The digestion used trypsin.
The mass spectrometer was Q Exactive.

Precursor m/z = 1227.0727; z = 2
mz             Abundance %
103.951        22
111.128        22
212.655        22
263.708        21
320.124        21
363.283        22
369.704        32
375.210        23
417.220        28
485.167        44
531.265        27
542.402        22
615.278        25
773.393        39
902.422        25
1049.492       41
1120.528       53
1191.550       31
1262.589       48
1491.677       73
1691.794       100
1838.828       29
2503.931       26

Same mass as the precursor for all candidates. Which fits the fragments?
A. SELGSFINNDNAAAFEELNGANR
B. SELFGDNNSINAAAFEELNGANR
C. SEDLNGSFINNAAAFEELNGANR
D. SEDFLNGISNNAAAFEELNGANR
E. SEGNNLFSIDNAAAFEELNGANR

SEGNNLFSIDNAAAFEELNGANR (E). b and y ions matched in the spectrum: 9 for A, 8 for B, 8 for C, 8 for D and 11 for E.

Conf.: 99%
Identified fragments:
mz,ion
1691.794,y16
1491.677,y14
1120.528,y10
1262.589,b12
485.167,b5-NH3
1049.492,y9
773.393,y7
1191.550,b11
417.220,y4
531.265,y5
615.278,b6
902.422,y8